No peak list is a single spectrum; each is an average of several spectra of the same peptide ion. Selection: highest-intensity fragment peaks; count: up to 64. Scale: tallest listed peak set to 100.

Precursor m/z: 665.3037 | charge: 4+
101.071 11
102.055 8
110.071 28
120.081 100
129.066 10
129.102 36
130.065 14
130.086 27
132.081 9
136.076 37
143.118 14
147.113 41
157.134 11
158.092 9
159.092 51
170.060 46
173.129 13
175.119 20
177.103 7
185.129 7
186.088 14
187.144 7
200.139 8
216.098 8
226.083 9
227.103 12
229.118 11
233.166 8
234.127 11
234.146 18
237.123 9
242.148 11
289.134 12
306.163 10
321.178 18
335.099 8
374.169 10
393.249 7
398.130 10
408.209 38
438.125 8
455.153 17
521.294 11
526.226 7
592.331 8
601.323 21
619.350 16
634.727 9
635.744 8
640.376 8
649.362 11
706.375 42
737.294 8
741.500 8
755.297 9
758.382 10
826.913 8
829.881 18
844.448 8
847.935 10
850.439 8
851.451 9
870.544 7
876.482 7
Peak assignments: a1 = 101.07, imm. F = 120.08, int. GA = 129.07, y1-18 = 129.10, y1-17 = 130.09, imm. Y = 136.08, y1 = 147.11, int. AI-28 = 157.13, int. AI = 185.13, int. GGA = 186.09, b2-17 = 226.08, y2 = 234.15, int. GAI = 242.15, y3 = 321.18, b4-17 = 398.13, y4 = 408.21, b5-17 = 455.15, y5 = 521.29, y6 = 592.33, y8 = 706.38, b9-17 = 755.30, y10 = 876.48
Leading candidate: QNGDGVGGSITYDYEGFGIGGAISSSK, carrying a sodium ion in place of a proton (+21.982 Da) at an undetermined site (very likely)
Protein: Outer membrane porin C (ompC, P06996)

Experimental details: Sample origin: Escherichia coli. The method of fragmentation was HCD.